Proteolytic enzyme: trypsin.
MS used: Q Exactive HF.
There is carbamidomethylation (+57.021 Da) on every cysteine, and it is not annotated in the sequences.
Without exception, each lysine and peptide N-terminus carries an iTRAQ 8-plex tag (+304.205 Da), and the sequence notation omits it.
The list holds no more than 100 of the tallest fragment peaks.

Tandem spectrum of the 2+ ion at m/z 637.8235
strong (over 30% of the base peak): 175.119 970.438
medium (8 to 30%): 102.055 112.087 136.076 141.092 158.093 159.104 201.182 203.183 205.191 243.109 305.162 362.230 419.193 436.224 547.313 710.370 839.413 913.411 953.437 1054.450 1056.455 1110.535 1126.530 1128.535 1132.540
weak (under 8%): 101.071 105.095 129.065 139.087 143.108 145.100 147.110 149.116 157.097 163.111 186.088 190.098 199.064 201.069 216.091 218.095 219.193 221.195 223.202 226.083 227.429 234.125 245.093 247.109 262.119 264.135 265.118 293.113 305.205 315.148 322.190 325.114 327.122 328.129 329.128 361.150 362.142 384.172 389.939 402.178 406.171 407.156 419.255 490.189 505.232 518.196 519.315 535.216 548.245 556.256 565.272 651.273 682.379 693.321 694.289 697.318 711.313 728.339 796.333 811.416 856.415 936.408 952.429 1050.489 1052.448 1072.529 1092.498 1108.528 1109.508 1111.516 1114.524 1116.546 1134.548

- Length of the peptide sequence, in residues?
  Number of residues: 8.

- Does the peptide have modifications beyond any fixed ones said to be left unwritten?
  No, none to report.

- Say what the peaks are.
    175.119 y1+
  322.190 y2+
  436.224 y3+
  565.272 y4+
  728.339 y5+
  913.411 y7+
  362.230 b1+
  419.255 b2+
  547.313 b3+
  710.370 b4+
  839.413 b5+
  158.093 y1-NH3+
  305.162 y2-NH3+
  548.245 y4-NH3+
  711.313 y5-NH3+
  519.315 a3+
  682.379 a4+
  407.156 internal-YEN
  535.216 internal-QYEN
  101.071 imm Q
  102.055 imm E
  112.087 imm R-NH3
  136.076 imm Y

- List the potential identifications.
  GGQYENFR [99%]

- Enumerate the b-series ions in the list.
  b1, b2, b3, b4 and b5.

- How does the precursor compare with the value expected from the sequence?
  The error is -2.6 ppm relative to the theoretical m/z of 637.8252.